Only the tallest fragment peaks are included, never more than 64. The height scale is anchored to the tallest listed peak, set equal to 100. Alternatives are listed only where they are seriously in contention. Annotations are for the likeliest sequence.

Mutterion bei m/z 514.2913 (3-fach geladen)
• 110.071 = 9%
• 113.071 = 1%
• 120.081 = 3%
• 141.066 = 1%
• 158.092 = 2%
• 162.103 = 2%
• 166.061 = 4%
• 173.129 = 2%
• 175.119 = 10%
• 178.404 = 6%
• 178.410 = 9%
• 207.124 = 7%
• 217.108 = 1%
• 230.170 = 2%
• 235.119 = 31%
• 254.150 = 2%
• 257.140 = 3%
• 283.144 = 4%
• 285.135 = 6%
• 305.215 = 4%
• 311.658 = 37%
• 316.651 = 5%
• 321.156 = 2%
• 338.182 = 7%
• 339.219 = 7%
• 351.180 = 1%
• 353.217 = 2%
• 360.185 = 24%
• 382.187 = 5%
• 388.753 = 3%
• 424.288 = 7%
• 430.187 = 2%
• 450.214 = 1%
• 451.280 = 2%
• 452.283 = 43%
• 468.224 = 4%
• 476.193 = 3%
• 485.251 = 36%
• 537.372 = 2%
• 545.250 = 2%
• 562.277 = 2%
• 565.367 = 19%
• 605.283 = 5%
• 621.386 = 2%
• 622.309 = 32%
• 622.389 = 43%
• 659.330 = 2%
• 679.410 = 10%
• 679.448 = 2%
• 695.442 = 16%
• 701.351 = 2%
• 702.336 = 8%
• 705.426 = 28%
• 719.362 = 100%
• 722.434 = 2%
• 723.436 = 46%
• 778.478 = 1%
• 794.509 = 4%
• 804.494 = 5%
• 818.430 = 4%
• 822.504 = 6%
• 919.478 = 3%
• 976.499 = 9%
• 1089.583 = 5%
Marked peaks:
imm. H: 110.07
imm. F: 120.08
y1-NH3: 158.09
y1: 175.12
int PH-CO: 207.12
int PH: 235.12
int HF-CO: 257.14
int HF: 285.14
cleaved tag: 305.22
y4²⁺: 311.66
y2-NH3: 321.16
y2: 338.18
y5²⁺: 360.19
int PHF: 382.19
a1: 424.29
b1: 452.28
y3-NH3: 468.22
y3: 485.25
a2: 537.37
int PHFY: 545.25
b2: 565.37
y4-NH3: 605.28
y4: 622.31
b3: 622.39
a4: 695.44
y5-NH3: 702.34
b4-H2O: 705.43
y5: 719.36
b4: 723.44
a5: 794.51
b5-H2O: 804.49
y6: 818.43
b5: 822.50
y7: 919.48
y8: 976.50
y9: 1089.58
Best hit: (+304.21)-FLGTVPHFYR
Est. probability: 99%
Mods: a TMTpro tag on the N-terminus
Molecular formula: C69[13C]7H110N16[15N]2O16
Monoisotopic mass: 1539.8523 Da
Share of listed intensity explained: 87%
Backbone bonds with an ion: 9 of 9
Neutral mass: 1539.852 Da
Stretches of unproven order: none

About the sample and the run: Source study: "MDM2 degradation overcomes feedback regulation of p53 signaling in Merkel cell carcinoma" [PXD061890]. organism=Homo sapiens. enzyme=trypsin. MS2 spectra: HCD, acquired on Orbitrap Fusion Lumos.